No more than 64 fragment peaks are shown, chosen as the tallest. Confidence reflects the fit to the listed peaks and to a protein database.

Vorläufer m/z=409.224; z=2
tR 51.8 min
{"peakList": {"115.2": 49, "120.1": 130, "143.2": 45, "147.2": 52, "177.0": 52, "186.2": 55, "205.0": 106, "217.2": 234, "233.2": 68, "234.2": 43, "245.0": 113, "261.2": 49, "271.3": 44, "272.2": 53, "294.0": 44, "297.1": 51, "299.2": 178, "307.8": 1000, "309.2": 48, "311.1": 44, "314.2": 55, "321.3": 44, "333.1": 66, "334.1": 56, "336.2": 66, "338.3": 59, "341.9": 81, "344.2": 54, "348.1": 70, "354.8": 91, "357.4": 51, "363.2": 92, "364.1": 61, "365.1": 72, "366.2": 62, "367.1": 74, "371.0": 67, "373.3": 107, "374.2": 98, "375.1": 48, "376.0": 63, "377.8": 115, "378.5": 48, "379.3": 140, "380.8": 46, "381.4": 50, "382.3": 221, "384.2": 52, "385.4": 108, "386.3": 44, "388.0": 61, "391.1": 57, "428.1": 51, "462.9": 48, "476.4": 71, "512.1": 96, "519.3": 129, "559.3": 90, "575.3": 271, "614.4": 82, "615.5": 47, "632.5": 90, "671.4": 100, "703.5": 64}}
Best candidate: [Carbamyl]-AALEGVSK
Match confidence: 85%
Modifications: carbamylation on the N-terminus | Chemical formula: C34H60N10O13 | Calculated monoisotopic mass: 816.4341 Da | Intensity explained: 37% | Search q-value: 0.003 | Taxon: Homo sapiens | Precursor neutral mass: 816.433 Da
Annotation: y1 147.2, y5 519.3, y6 632.5, y7 703.5, b1 115.2, b2 186.2, b3 299.2, b4 428.1, b7 671.4, y2-NH3 217.2, y4-NH3 373.3, y6-H2O 614.4, y6-H2O++ 307.8, a3 271.3

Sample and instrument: The sample comes from Homo sapiens. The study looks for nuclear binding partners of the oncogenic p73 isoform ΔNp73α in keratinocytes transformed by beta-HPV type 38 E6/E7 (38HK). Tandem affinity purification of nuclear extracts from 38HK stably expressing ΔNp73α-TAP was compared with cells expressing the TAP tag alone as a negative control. Protease used: trypsin. Precursors were fragmented using CID; instrument: LTQ Orbitrap Elite. Fragment masses are of low resolution, good to about 0.5 m/z.